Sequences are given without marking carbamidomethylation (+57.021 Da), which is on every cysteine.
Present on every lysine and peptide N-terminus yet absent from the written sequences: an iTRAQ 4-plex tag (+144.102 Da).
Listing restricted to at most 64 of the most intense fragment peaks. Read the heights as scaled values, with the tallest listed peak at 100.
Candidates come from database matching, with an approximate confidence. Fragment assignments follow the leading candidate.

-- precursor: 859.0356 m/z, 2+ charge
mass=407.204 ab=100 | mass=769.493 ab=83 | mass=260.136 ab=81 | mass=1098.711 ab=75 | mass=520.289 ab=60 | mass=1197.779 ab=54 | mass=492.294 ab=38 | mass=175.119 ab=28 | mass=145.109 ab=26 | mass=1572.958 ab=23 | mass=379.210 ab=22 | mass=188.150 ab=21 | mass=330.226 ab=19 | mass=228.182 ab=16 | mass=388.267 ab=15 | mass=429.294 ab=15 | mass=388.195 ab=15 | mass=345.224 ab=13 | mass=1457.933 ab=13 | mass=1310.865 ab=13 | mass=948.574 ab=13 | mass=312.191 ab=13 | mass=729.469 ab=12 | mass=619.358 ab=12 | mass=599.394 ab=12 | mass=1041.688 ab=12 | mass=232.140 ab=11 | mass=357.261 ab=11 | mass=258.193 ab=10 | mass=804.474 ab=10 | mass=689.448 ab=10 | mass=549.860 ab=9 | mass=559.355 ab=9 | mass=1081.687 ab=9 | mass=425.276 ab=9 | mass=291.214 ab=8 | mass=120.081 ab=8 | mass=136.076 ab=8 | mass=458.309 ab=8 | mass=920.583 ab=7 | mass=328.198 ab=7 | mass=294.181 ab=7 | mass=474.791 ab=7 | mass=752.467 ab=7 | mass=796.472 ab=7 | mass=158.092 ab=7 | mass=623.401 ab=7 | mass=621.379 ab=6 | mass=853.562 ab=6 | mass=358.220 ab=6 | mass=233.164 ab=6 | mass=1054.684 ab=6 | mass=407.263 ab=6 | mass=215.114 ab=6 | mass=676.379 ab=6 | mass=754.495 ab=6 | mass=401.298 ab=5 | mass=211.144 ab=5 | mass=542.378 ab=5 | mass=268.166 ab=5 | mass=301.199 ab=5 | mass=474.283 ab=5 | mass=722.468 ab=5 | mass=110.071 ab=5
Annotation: y1 (175.12) | y2 (232.14) | y3 (345.22) | y4 (458.31) | y5 (559.36) | y7 (769.49) | y8 (1041.69) | y9 (1098.71) | y9++ (549.86) | y10 (1197.78) | y10++ (599.39) | y11 (1310.87) | y12 (1457.93) | y12++ (729.47) | b1 (260.14) | b2 (407.20) | b3 (520.29) | b4 (619.36) | b5 (676.38) | b6 (948.57) | b6++ (474.79) | y1-NH3 (158.09) | y2-NH3 (215.11) | y3-NH3 (328.20) | y7-NH3 (752.47) | y9-NH3 (1081.69) | b9-H2O++ (621.38) | a2 (379.21) | a3 (492.29) | a6 (920.58) | int. PL (211.14) | int. PLT-H2O (294.18) | int. PLT (312.19) | int. GK (330.23) | int. PLTI (425.28) | int. VGK (429.29) | int. IVGK (542.38) | imm. F (120.08) | whole tag (145.11)
Ranking:
1. DFIVGKPLTILGR	99%
PTMs: only the fixed ones; Molecular formula: C75[13C]6H137N19[15N]2O19; Error: +1.4 ppm; Bond coverage: 11 of 12; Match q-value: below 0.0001; Protein: EF-hand domain-containing protein 1 (Efhc1, Q9D9T8); Location: 328-340; Species: Mus musculus; Precursor neutral mass: 1716.057 Da; Order taken from the database: P7-L8

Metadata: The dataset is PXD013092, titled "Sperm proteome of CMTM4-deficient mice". Material from Mus musculus was analysed. Experimental condition: material: sperm; itraq mix: Cmtm4 knockout and wild type. Digest: trypsin. Acquisition instrument: Q Exactive.